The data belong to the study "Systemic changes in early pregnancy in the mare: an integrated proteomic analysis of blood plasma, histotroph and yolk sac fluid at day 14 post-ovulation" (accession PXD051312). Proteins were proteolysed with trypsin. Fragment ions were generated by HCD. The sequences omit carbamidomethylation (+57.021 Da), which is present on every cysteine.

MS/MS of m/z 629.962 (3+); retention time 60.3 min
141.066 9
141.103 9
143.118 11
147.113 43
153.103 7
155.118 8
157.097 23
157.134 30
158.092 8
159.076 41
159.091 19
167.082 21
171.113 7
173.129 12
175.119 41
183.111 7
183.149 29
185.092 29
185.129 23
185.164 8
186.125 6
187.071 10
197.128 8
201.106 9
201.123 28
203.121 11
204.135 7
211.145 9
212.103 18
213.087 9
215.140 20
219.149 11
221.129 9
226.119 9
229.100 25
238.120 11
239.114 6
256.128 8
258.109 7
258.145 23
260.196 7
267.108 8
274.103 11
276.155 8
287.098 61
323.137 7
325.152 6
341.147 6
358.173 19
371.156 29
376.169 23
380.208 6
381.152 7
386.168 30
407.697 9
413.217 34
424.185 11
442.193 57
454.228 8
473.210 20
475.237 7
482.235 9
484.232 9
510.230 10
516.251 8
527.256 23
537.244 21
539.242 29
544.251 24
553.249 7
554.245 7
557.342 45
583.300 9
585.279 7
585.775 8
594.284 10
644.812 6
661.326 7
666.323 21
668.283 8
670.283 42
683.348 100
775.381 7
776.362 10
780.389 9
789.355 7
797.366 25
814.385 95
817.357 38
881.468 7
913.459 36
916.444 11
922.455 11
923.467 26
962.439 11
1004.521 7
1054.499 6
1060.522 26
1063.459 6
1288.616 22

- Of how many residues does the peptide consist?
  Length: 18 residues.

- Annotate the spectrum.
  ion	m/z
b2-H2O	141.066
y1	147.113
b2	159.076
b3-H2O	238.120
b3	256.128
internal ADA	258.109
y2-H2O	258.145
internal SAD	274.103
y2	276.155
b4-H2O	325.152
internal PSAD	371.156
internal PMF	376.169
internal NHE	381.152
y7++	407.697
y3	413.217
internal PSADA	442.193
internal PMFV	475.237
y4-NH3	510.230
y4	527.256
internal PSADAP	539.242
y11++	644.812
y6-NH3	666.323
y6	683.348
y7-NH3	797.366
y7	814.385
y8	913.459
y9	1060.522
y11	1288.616

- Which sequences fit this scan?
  {"SAPSADAPMFVMGVNHEK": "secure, 99%"}

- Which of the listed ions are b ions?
  b2 and b3.

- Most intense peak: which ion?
  m/z 683.348 = y6; the last 6 residues (GVNHEK), charge 1+.

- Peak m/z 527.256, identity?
  Identity of m/z 527.256: y4 - the last 4 residues (NHEK), charge 1+.